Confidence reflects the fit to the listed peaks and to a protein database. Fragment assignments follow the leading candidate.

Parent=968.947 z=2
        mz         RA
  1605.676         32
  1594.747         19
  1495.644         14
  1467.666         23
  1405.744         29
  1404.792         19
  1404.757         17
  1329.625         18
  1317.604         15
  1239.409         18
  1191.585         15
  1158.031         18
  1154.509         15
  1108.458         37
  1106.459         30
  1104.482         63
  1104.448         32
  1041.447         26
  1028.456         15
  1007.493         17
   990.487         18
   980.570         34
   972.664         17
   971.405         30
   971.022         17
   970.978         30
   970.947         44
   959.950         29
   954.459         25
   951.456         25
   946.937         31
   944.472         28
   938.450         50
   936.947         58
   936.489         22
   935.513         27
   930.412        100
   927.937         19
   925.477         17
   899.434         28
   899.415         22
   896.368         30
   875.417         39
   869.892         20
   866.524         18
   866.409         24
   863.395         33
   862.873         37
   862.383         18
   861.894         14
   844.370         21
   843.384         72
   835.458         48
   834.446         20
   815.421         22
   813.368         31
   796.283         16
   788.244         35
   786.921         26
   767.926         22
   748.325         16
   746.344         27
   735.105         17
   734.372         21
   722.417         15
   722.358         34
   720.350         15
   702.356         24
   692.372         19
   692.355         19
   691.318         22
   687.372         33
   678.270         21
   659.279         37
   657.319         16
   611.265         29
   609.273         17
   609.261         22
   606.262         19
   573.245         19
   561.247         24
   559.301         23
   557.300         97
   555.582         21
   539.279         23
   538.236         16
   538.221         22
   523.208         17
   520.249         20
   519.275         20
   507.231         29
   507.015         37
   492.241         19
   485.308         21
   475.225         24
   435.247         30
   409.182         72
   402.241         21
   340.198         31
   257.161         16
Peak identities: 409.182 = y(3), 538.236 = y(4), 539.279 = b(5)-H2O, 557.300 = b(5), 609.261 = y(5), 609.273 = y(10)²⁺, 702.356 = b(6)-H2O, 720.350 = b(6), 746.344 = y(6), 748.325 = y(12)²⁺, 815.421 = b(7)-H2O, 843.384 = y(7), 861.894 = y(14)²⁺, 930.412 = y(8), 959.950 = precursor-H2O²⁺, 1007.493 = b(8), 1104.448 = y(9), 1191.585 = b(10), 1495.644 = y(12), 1605.676 = y(13)-H2O
Plausible peptides:
1) TIVQDYIC[+71.0371]SPHAESM[+15.9949]R [almost certain]
Modified residues: propionamide on C8 and oxidation on M15; Calculated mass: 1935.8819 Da; Intensity explained: 25%; Backbone bonds with an ion: 11 of 15; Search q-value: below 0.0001; Organism: Homo sapiens; Neutral mass: 1935.879 Da

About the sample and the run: The sample derives from Homo sapiens. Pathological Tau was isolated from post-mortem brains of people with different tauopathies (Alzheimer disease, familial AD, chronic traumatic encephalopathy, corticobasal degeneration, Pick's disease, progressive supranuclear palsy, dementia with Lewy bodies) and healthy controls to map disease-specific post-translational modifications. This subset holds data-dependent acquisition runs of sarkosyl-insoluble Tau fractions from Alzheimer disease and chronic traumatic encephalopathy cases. Sample details: material: cerebral cortex; clinical group: chronic traumatic encephalopathy; extract: sarkosyl-insoluble fraction. Protease used: trypsin. Analysis was carried out on timsTOF Pro.